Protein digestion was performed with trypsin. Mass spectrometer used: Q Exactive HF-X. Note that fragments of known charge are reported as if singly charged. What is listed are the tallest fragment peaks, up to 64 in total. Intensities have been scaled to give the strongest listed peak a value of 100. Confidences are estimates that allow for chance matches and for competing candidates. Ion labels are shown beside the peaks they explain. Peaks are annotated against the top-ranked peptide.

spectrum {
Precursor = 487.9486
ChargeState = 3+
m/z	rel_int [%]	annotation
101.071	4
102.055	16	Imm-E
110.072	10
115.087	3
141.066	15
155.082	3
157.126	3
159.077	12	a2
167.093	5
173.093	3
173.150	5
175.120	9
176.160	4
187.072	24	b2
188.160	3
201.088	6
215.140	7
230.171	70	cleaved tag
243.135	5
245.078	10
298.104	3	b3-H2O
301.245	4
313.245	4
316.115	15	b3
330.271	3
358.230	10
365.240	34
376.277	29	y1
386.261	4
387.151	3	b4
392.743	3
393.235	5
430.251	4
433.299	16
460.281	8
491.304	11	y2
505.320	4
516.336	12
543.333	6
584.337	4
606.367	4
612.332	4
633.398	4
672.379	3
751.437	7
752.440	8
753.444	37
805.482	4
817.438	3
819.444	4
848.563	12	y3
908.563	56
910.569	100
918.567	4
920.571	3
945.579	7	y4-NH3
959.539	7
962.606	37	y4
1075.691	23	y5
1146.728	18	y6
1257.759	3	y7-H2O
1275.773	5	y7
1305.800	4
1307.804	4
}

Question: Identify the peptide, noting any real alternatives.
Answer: {"ADEALNK[+229.1629]DK[+229.1629]": "99%"}